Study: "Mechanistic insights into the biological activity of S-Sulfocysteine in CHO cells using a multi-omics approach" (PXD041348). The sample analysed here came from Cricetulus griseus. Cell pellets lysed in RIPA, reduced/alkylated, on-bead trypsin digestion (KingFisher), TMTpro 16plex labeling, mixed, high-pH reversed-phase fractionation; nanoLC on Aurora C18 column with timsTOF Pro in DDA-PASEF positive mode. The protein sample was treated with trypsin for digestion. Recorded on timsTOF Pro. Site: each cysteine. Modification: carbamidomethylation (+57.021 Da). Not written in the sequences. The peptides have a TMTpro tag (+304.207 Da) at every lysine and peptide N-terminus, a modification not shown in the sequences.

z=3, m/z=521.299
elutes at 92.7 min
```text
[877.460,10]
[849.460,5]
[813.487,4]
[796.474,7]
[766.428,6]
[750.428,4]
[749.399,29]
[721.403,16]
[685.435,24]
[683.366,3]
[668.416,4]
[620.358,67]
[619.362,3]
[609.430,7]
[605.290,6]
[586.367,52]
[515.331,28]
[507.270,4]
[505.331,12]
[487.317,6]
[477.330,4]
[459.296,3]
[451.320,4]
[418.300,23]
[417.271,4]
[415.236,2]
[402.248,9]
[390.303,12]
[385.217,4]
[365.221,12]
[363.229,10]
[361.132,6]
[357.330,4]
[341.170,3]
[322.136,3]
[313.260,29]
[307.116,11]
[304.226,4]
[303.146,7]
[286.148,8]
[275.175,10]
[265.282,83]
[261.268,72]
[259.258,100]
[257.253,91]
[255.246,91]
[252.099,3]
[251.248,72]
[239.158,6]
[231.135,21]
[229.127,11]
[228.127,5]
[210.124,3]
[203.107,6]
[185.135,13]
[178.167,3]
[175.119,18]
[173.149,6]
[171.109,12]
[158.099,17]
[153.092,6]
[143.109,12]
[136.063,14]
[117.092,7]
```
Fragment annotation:
  175.119 y1
  402.248 y3
  515.331 y4
  586.367 y5
  685.435 y6
  813.487 y7
  418.300 b1
  505.331 b2
  620.358 b3
  749.399 b4
  877.460 b5
  286.148 y2-NH3
  385.217 y3-NH3
  668.416 y6-NH3
  796.474 y7-NH3
  487.317 b2-H2O
  390.303 a1
  721.403 a4
  849.460 a5
Best hit: LSDEQVALVQR
Confidence in the match: confident, 99%
PTMs: only the fixed ones; Molecular formula: C61[13C]7H117N17[15N]2O22; Monoisotopic mass: 1560.8796 Da; Intensity explained: 30%; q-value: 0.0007; Protein's organism: Cricetulus griseus; Observed mass: 1560.875 Da; Stretches of unproven order: V9-Q10